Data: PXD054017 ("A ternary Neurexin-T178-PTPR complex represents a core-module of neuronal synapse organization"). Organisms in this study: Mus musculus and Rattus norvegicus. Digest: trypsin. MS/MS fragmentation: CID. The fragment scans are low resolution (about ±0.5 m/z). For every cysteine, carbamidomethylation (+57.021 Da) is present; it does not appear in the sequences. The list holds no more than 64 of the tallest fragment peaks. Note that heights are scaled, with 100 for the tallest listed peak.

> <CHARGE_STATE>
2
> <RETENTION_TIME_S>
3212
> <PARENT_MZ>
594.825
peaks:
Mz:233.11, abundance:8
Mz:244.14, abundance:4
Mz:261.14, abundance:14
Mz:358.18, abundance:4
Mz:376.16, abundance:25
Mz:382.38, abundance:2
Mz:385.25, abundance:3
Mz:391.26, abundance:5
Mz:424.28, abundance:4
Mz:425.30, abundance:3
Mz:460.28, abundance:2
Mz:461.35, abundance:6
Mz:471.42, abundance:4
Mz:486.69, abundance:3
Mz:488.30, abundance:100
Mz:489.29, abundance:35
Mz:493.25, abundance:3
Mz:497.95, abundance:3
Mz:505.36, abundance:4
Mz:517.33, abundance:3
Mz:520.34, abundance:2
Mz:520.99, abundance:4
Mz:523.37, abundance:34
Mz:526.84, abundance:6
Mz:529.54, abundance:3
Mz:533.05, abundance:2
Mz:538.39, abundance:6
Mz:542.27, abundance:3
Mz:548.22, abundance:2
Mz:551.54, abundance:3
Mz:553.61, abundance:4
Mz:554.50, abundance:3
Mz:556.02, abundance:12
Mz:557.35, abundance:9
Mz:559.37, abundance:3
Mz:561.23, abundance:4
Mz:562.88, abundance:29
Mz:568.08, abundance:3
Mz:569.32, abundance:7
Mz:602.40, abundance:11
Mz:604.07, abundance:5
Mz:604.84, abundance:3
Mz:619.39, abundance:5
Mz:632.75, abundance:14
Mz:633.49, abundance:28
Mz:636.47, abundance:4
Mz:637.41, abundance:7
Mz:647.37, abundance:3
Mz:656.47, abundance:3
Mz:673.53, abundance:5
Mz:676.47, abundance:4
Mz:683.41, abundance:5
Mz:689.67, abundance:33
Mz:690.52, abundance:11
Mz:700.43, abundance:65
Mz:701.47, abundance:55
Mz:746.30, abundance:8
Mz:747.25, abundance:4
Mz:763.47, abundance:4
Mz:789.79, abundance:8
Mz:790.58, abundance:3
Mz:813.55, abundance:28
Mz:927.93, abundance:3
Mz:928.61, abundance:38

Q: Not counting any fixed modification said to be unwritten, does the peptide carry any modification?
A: Yes. Mods: oxidation on M1 and oxidation on M8.

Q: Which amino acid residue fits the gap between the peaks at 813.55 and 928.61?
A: The spacing comes out at 115.06. That corresponds to aspartate (D), residue mass 115.03.

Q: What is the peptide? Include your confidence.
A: M[Oxidation]LDLLVPM[Oxidation]PK
Confidence: secure, 99%

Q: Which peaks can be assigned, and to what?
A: 391.26 (y3), 488.30 (y4), 700.43 (y6), 813.55 (y7), 928.61 (y8), 261.14 (b2), 376.16 (b3), 602.40 (b5), 569.32 (y5-H2O), 358.18 (b3-H2O), 233.11 (a2), 461.35 (a4)